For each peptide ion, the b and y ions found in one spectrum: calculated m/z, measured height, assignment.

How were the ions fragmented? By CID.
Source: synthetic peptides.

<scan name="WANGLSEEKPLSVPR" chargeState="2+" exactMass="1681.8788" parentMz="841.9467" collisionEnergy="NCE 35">
<mz>272.172 371.240 372.167 429.188 458.272 542.272 571.356 613.314 627.856 629.304 656.367 656.830 668.409 713.388 748.907 754.891 758.347 796.504 887.389 925.547 1015.484 1054.589 1112.537 1141.621 1225.621 1254.705 1311.727 1312.653 1411.722 1425.770 1508.774</mz>
<i>10 6 4 3 9 8 8 2 5 1 11 8 100 57 17 7 6 37 9 26 16 17 1 61 6 5 8 11 12 4 2</i>
<ann>"y2" "y3" "b3" "b4" "y4" "b5" "y5" "b11++" "y11++" "b6" "y12++" "b12++" "y6" "y13++" "y14++" "b14++" "b7" "y7" "b8" "y8" "b9" "y9" "b10" "y10" "b11" "y11" "y12" "b12" "b13" "y13" "b14"</ann>
</scan>

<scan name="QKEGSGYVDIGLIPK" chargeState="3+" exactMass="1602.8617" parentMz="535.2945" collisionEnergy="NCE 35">
<mz>244.166 257.161 320.723 357.250 375.674 378.237 386.203 425.209 427.771 470.334 482.722 509.303 527.355 530.257 567.775 587.278 609.840 624.317 640.439 674.361 680.859 729.385 738.409 750.342 755.466 849.410 854.535 964.437</mz>
<i>45 3 6 25 12 9 1 33 31 12 39 3 91 2 6 2 3 19 36 3 47 2 3 18 100 6 23 5</i>
<ann>"y2" "b2" "y6++" "y3" "b7++" "y7++" "b3" "b8++" "y8++" "y4" "b9++" "y9++" "y5" "b5" "b11++" "b6" "y12++" "b12++" "y6" "y13++" "b13++" "b14++" "y14++" "b7" "y7" "b8" "y8" "b9"</ann>
</scan>

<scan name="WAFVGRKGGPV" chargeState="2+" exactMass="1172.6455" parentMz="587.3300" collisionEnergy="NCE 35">
<mz>215.139 229.142 258.124 272.160 329.182 385.238 405.192 451.753 457.277 458.772 480.264 494.290 504.261 528.791 561.282 613.378 670.399 717.383 769.468 845.478 902.500 916.536 959.521 987.573 1056.574</mz>
<i>10 2 19 4 4 12 23 4 6 100 4 46 4 33 2 4 56 4 38 10 4 33 8 4 4</i>
<ann>"y2" "y5++" "b2" "y3" "y4" "y8++" "b3" "b8++" "y5" "y9++" "b9++" "y10++" "b4" "b10++" "b5" "y6" "y7" "b6" "y8" "b7" "b8" "y9" "b9" "y10" "b10"</ann>
</scan>

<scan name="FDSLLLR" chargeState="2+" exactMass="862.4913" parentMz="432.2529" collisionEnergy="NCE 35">
<mz>175.119 263.103 288.203 350.135 401.287 463.219 514.371 576.303 601.403 689.387 716.430</mz>
<i>8 57 18 12 45 5 14 6 100 5 10</i>
<ann>"y1" "b2" "y2" "b3" "y3" "b4" "y4" "b5" "y5" "b6" "y6"</ann>
</scan>

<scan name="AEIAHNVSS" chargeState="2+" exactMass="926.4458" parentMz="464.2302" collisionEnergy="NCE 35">
<mz>193.082 201.087 314.171 364.190 368.193 385.208 406.193 411.709 428.712 522.267 543.252 614.289 636.310 727.373 735.378 822.410</mz>
<i>23 11 3 6 9 2 1 100 1 2 2 9 2 18 68 29</i>
<ann>"y2" "b2" "b3" "y7++" "b7++" "b4" "y4" "b8++" "y8++" "b5" "y5" "y6" "b6" "y7" "b7" "b8"</ann>
</scan>

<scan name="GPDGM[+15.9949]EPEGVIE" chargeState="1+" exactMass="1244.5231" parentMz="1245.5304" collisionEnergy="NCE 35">
<mz>474.165 546.277 603.208 643.330 700.261 772.372 829.303 886.325 919.408 976.429 985.393 1091.456 1098.477</mz>
<i>3 3 10 54 1 8 33 8 3 9 70 2 100</i>
<ann>"b5" "y5" "b6" "y6" "b7" "y7" "b8" "b9" "y8" "y9" "b10" "y10" "b11"</ann>
</scan>

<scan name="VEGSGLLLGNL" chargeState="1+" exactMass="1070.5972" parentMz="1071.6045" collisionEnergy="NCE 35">
<mz>416.250 529.334 543.277 642.419 656.361 699.440 769.445 786.472 826.467 843.493 940.510 972.536</mz>
<i>5 28 9 4 62 8 100 5 47 58 85 4</i>
<ann>"y4" "y5" "b6" "y6" "b7" "y7" "b8" "y8" "b9" "y9" "b10" "y10"</ann>
</scan>

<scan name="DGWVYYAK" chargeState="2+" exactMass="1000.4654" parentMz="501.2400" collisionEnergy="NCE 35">
<mz>147.113 173.056 218.150 322.176 359.135 381.213 415.216 443.727 458.203 544.277 621.267 643.345 784.330 829.424 855.367 886.446</mz>
<i>1 4 6 1 28 20 43 3 30 100 8 94 5 15 6 2</i>
<ann>"y1" "b2" "y2" "y5++" "b3" "y3" "y6++" "y7++" "b4" "y4" "b5" "y5" "b6" "y6" "b7" "y7"</ann>
</scan>

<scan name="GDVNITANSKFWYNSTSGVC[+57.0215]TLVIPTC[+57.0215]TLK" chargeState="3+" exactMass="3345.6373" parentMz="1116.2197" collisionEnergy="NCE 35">
<mz>499.251 500.757 521.275 573.334 600.299 622.323 653.349 667.330 671.336 702.883 719.376 731.394 774.910 785.379 805.884 825.434 832.460 849.400 868.950 872.411 899.923 925.971 931.528 943.439 971.950 1000.506 1007.503 1021.484 1044.612 1100.542 1101.500 1145.660 1147.574 1152.024 1174.077 1208.566 1238.124 1258.100 1281.640 1305.691 1314.642 1333.654 1338.662 1363.168 1374.180 1404.759 1413.692 1424.704 1461.780 1481.246 1493.707 1496.717 1538.268 1544.231 1548.812 1587.802 1600.773 1610.760 1645.315 1649.860 1697.792 1736.892</mz>
<i>3 2 2 3 2 2 3 3 2 1 100 2 1 4 3 4 61 2 2 2 2 6 40 5 4 9 8 8 18 4 12 16 7 3 3 18 2 20 5 55 66 8 5 4 5 5 2 11 6 2 2 8 1 3 4 2 4 5 2 1 2 1</i>
<ann>"b5" "b10++" "y4" "y10++" "b6" "y5" "y11++" "b12++" "b7" "y12++" "y6" "y13++" "y14++" "b8" "b14++" "y15++" "y7" "b15++" "y16++" "b9" "b16++" "y17++" "y8" "b17++" "b18++" "b10" "y18++" "b19++" "y9" "y19++" "b20++" "y10" "b11" "b21++" "y20++" "b22++" "y21++" "b23++" "y22++" "y11" "b24++" "b12" "y23++" "b25++" "y24++" "y12" "b26++" "y25++" "y13" "y26++" "b27++" "b13" "y27++" "b28++" "y14" "y28++" "b29++" "b14" "y29++" "y15" "b15" "y16"</ann>
</scan>

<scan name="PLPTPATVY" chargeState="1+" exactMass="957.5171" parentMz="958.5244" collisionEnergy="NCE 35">
<mz>382.197 409.245 506.297 550.287 577.334 651.335 678.382 748.388 777.451 861.472</mz>
<i>1 9 2 78 10 2 13 100 77 6</i>
<ann>"y3" "b4" "b5" "y5" "b6" "y6" "b7" "y7" "b8" "y8"</ann>
</scan>